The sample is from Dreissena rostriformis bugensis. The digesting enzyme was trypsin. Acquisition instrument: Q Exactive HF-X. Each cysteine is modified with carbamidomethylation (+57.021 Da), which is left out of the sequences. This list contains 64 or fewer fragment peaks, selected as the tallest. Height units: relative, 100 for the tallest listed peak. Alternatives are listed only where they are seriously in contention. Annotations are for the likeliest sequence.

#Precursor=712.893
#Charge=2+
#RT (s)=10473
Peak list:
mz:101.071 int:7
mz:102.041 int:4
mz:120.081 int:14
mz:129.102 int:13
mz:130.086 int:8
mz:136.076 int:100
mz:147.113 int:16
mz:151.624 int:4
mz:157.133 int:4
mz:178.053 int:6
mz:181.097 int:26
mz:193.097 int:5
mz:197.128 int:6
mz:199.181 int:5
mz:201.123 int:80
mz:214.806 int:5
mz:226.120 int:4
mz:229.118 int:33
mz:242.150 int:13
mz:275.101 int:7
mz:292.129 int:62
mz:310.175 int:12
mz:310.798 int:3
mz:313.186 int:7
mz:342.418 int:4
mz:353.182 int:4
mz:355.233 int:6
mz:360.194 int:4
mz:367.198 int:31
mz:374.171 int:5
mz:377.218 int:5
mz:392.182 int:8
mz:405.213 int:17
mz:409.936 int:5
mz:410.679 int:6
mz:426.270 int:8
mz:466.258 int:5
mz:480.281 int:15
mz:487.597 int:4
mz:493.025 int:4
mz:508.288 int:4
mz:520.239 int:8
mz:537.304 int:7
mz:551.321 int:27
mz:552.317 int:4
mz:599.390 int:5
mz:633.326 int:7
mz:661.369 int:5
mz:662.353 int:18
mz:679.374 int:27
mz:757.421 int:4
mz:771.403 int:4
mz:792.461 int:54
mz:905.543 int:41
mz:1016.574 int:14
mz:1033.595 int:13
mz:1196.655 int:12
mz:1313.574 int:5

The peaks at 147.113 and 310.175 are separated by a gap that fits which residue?
Between the peaks lies a gap of 163.062, matching tyrosine (Y), for which the residue mass is 163.063.

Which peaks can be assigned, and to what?
101.071 Q immonium; 129.102 y1-H2O; 130.086 y1-NH3; 136.076 Y immonium; 147.113 y1; 201.123 a2; 229.118 b2; 242.150 QL internal; 292.129 YQ internal; 310.175 y2; 313.186 IQA internal; 355.233 QLI internal; 367.198 y3; 374.171 b3-H2O; 392.182 b3; 405.213 IYQ internal; 426.270 LIQA internal; 480.281 y4; 520.239 b4; 551.321 y5; 633.326 b5; 662.353 y6-NH3; 679.374 y6; 792.461 y7; 905.543 y8; 1016.574 y9-NH3; 1033.595 y9; 1196.655 y10

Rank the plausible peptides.
DIYQLIQALGYK
Posterior probability: 99%

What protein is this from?
AB hydrolase-1 domain-containing protein (DPMN_107648, A0A9D4K7C2, Dreissena polymorpha), residues 90 to 101.